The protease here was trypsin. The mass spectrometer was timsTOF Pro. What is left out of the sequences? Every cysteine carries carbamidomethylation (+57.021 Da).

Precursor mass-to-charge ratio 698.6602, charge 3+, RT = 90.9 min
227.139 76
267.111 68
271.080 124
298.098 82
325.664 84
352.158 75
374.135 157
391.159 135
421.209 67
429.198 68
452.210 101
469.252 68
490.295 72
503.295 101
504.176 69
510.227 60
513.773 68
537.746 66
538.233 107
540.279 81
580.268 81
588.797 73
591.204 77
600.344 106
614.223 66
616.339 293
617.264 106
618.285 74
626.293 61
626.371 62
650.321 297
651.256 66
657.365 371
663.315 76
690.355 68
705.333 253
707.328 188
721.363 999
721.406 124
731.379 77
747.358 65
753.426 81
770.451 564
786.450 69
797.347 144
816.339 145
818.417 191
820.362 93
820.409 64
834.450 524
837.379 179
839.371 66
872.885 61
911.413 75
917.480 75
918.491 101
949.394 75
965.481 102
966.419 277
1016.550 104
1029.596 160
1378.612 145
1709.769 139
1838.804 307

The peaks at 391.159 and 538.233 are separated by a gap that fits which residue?
With a residue mass of 147.068, phenylalanine (F) matches the gap of 147.074.

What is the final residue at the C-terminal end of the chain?
Arginine (R).

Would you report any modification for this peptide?
Yes, report oxidation on M13.

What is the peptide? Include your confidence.
FQDFLGEEYMIAM[Oxidation]QSLR
Chance of being right: 99%

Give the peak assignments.
503.295  y4
650.321  y5
325.664  y5++
721.363  y6
834.450  y7
965.481  y8
391.159  b3
538.233  b4
837.379  b7
966.419  b8
657.365  y6-CH4SO
770.451  y7-CH4SO
374.135  b3-NH3
820.362  b7-NH3
949.394  b8-NH3
429.198  int(LGEE)

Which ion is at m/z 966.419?
At m/z 966.419: b8, corresponding to the first 8 residues (FQDFLGEE), charge 1+.

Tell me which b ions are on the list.
b3, b4, b7 and b8.

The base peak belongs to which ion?
m/z 721.363 is assigned as y6, that is, the last 6 residues (AMQSLR), charge 1+.